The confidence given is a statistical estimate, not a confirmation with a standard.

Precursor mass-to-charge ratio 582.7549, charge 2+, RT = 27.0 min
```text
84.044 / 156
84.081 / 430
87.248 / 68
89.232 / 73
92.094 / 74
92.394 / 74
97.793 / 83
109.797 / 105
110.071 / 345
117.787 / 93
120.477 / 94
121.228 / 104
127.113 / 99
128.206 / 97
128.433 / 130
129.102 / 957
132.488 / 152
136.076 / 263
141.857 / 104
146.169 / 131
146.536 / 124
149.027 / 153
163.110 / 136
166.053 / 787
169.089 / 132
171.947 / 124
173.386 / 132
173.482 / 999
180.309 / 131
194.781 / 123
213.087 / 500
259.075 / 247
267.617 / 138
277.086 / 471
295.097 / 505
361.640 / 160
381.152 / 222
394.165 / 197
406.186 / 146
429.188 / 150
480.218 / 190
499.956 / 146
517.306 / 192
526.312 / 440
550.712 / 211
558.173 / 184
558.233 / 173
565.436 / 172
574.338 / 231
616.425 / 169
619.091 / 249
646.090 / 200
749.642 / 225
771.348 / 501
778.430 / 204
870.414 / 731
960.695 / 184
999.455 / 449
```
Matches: {"YQHENVVEM(+15.99)": "99%"}
Modifications: oxidation on M9
Elemental formula: C49H73N13O18S
Monoisotopic mass: 1163.4917 Da
Share of listed intensity explained: 37%
Cleavages seen: 5 of 8
Source protein: Serine/threonine-protein kinase PAK 4 (PAK4, O96013)
Taxon: Homo sapiens
Measured neutral mass: 1163.495 Da
Order not shown by the fragments: Y1-H3, N5-V6
Annotated peaks: 166.053 [y1+], 295.097 [y2+], 394.165 [y3+], 429.188 [b3+], 558.233 [b4+], 771.348 [b6+], 870.414 [b7+], 999.455 [b8+], 277.086 [y2-H2O+], 381.152 [internal-HEN], 480.218 [internal-HENV], 84.044 [imm. E-H2O], 110.071 [imm. H], 136.076 [imm. Y]

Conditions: The analysed material came from Homo sapiens. Experimental condition: run type: fraction series; strain: SK-N-MC expressing HLA-A*02:01; material: cells; health: Ewing sarcoma; treatment: interferon gamma; dose: 100 IU/mL; time: 24 h; extract: HLA class I peptides (bb7.2 immunoprecipitation); fraction: 4. The peptides under study were measured in the absence of a protease digestion step. Spectra were recorded on Orbitrap Fusion using HCD fragmentation.